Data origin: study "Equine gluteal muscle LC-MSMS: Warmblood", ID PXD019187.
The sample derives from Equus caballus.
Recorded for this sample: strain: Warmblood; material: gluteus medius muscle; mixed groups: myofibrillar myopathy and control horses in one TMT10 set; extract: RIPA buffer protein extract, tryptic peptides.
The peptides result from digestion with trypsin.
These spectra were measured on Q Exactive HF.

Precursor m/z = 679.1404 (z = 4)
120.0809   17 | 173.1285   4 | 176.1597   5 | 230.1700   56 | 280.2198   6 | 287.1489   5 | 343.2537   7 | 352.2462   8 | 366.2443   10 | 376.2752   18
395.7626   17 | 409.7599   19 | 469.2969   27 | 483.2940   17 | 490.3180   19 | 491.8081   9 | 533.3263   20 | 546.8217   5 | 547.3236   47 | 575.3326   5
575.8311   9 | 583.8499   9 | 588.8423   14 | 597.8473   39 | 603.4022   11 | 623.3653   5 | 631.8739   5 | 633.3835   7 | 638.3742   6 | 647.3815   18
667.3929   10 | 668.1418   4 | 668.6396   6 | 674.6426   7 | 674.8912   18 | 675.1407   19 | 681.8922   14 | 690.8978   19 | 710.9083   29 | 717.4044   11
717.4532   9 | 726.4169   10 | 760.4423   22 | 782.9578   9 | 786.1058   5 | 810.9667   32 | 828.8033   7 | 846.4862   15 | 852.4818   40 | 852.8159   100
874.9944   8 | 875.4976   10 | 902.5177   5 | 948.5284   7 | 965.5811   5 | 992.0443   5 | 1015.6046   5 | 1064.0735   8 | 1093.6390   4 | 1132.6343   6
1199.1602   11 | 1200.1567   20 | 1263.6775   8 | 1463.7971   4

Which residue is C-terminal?
Lysine (K)

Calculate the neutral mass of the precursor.
The expression (m/z − 1.00728) × 4 evaluates to 2712.532 Da.

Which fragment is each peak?
Imm-F: 120.0809
cleaved tag: 230.1700
b3++: 366.2443
y1: 376.2752
b4++: 409.7599
b5++: 483.2940
y2: 490.3180
b6++: 547.3236
y7++: 575.3326
b7-H2O++: 588.8423
b7++: 597.8473
y3: 603.4022
b13+++: 623.3653
y8++: 631.8739
b8-H2O++: 638.3742
b8++: 647.3815
y9++: 667.3929
p-H2O++++: 674.6426
p-NH3++++: 674.8912
p-NH3++++ isotope: 675.1407
b9-H2O++: 681.8922
b9++: 690.8978
y10++: 710.9083
b10-H2O++: 717.4044
b10++: 726.4169
y11++: 760.4423
b11++: 782.9578
y12++: 810.9667
y5: 846.4862
y13++: 874.9944
y13++ isotope: 875.4976
y14++: 948.5284
b5: 965.5811
y15++: 992.0443
y17++: 1064.0735
b6: 1093.6390
y7-NH3: 1132.6343

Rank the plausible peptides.
[TMT6plex]-K[TMT6plex]GSSFQTVSALFRENLNK[TMT6plex] (0.99)

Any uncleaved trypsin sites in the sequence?
2 skipped, after K1 and R13.